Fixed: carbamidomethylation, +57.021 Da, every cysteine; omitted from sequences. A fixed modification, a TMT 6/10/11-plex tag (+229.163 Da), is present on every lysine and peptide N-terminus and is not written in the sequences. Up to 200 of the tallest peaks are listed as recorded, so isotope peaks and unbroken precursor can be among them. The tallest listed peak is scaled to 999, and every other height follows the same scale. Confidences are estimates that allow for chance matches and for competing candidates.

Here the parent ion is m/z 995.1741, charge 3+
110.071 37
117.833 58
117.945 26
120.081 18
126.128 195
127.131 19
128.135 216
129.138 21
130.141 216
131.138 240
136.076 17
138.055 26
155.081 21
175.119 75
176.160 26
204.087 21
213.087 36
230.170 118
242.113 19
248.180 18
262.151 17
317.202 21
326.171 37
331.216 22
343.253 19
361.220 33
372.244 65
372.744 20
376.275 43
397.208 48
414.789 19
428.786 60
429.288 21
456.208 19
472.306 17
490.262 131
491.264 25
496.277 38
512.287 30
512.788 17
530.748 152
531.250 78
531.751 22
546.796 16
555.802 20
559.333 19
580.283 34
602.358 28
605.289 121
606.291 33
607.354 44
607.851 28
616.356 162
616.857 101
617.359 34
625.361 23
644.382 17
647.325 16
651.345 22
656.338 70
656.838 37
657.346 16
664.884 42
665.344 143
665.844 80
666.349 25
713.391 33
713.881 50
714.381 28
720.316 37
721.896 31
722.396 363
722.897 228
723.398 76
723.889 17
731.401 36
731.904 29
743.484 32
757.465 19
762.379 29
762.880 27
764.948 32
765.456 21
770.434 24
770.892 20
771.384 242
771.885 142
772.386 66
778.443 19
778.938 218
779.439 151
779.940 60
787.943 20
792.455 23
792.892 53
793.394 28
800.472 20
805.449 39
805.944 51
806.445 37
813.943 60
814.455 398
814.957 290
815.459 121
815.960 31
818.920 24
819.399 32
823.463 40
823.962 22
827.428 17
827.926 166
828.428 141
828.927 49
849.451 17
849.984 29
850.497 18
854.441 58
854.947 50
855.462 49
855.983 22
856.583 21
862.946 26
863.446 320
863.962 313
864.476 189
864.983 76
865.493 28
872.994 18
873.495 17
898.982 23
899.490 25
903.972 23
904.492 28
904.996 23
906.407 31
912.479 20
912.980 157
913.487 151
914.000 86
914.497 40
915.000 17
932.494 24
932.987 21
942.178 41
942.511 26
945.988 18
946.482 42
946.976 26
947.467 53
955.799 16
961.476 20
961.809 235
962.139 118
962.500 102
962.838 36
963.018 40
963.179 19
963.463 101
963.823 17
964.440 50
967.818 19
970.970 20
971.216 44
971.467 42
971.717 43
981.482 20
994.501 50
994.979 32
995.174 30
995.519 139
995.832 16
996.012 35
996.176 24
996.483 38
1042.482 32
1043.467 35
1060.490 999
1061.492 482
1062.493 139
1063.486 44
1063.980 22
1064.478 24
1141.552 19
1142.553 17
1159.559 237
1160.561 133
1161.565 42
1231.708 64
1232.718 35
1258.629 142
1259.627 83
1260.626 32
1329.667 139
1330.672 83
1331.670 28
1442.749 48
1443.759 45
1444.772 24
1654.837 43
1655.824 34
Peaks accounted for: {"175.119": "y1+ +R", "262.151": "y2+ +S", "361.220": "y3+ +V", "490.262": "y4+ +E", "605.289": "y5+ +D", "720.316": "y6+ +D", "1060.490": "y10+", "530.748": "y10++", "1159.559": "y11+ +V", "580.283": "y11++", "1258.629": "y12+ +V", "1442.749": "y14+ +LA", "317.202": "b1+ +S", "665.344": "b8++", "771.384": "b10++ +PD", "1654.837": "b11+ +L", "827.926": "b11++", "863.446": "b12++ +A", "912.980": "b13++ +V", "1042.482": "y10-H2O+", "1043.467": "y10-NH3+", "1141.552": "y11-H2O+", "963.463": "y19-NH3++", "743.484": "b3-H3PO4+", "372.244": "b3-H3PO4++", "428.786": "b4-H3PO4++", "472.306": "b5-H3PO4++", "512.287": "b5-H2O++", "555.802": "b6-H2O++", "559.333": "b7-H3PO4++", "1231.708": "b8-H3PO4+", "616.356": "b8-H3PO4++", "656.338": "b8-H2O++", "664.884": "b9-H3PO4++", "722.396": "b10-H3PO4++", "762.379": "b10-H2O++", "778.938": "b11-H3PO4++", "818.920": "b11-H2O++", "814.455": "b12-H3PO4++", "854.441": "b12-H2O++", "903.972": "b13-H2O++", "995.174": "precursor+++", "155.081": "internal-PG", "213.087": "internal-PD", "242.113": "internal-PGS", "326.171": "internal-PDL", "397.208": "internal-PDLA", "456.208": "internal-PGSVD", "496.277": "internal-PDLAV", "230.170": "whole tag", "126.128": "reporter", "127.131": "reporter", "128.135": "reporter", "129.138": "reporter", "130.141": "reporter", "131.138": "reporter", "372.744": "b3-H3PO4++ isotope", "429.288": "b4-H3PO4++ isotope", "491.264": "y4+ isotope", "512.788": "b5-H2O++ isotope", "531.250": "y10++ isotope", "531.751": "y10++ 2nd isotope", "606.291": "y5+ isotope", "616.857": "b8-H3PO4++ isotope", "617.359": "b8-H3PO4++ 2nd isotope", "656.838": "b8-H2O++ isotope", "657.346": "b8-H2O++ 2nd isotope", "665.844": "b8++ isotope", "666.349": "b8++ 2nd isotope", "722.897": "b10-H3PO4++ isotope", "723.398": "b10-H3PO4++ 2nd isotope", "762.880": "b10-H2O++ isotope", "771.885": "b10++ isotope", "772.386": "b10++ 2nd isotope", "779.439": "b11-H3PO4++ isotope", "779.940": "b11-H3PO4++ 2nd isotope", "814.957": "b12-H3PO4++ isotope", "815.459": "b12-H3PO4++ 2nd isotope", "815.960": "b12-H3PO4++ 3rd isotope", "828.428": "b11++ isotope", "828.927": "b11++ 2nd isotope", "854.947": "b12-H2O++ isotope", "913.487": "b13++ isotope", "1061.492": "y10+ isotope", "1062.493": "y10+ 2nd isotope", "1142.553": "y11-H2O+ isotope", "1160.561": "y11+ isotope", "1161.565": "y11+ 2nd isotope", "1232.718": "b8-H3PO4+ isotope", "1259.627": "y12+ isotope", "1260.626": "y12+ 2nd isotope", "1443.759": "y14+ isotope", "1444.772": "y14+ 2nd isotope"}
Candidate sequences:
  SKS(ph)ISSSNPDLAVVPGSVDDEVSR (leaning, 80%)
  S(ph)KSISSSNPDLAVVPGSVDDEVSR (doubtful, 20%)
The peaks do not settle the modification site.

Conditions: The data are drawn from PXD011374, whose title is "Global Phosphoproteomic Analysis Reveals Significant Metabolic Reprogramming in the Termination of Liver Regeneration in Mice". Taxonomy: Mus musculus. Liver lysed in 8 M urea, reduced, alkylated and trypsin-digested. Peptides TMT-labelled and pooled, fractionated by high-pH reverse-phase HPLC into 12 fractions, IMAC phosphopeptide enrichment, then LC-MS/MS on a Q Exactive Plus. Sample details: material: liver; extract: phosphopeptides (IMAC enrichment). Proteins were proteolysed with trypsin. How were the spectra acquired? On Q Exactive Plus, using HCD.